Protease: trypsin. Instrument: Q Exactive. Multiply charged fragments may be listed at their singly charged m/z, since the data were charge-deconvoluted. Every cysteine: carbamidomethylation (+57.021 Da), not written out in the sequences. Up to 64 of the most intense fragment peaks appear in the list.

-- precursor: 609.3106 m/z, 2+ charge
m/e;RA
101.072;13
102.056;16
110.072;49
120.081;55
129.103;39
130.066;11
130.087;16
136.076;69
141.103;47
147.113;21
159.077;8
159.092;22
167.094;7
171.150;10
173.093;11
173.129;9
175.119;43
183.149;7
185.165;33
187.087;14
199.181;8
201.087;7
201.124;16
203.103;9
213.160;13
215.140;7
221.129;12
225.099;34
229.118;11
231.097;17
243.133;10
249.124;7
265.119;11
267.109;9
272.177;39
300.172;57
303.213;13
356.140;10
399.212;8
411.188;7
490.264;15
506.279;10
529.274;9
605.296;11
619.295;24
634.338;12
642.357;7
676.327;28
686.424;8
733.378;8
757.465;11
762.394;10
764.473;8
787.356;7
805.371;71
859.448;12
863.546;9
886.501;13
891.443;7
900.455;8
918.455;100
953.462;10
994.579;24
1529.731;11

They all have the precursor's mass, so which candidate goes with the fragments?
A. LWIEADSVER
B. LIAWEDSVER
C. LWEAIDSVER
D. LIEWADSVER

Answer: A (LWIEADSVER).

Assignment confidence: 0.99
Matched peaks:
  102.056 Imm-E
  159.092 Imm-W
  175.119 y1+
  272.177 a2+
  300.172 b2+
  490.264 y4+
  605.296 y5+
  676.327 y6+
  787.356 y7-H2O+
  805.371 y7+
  918.455 y8+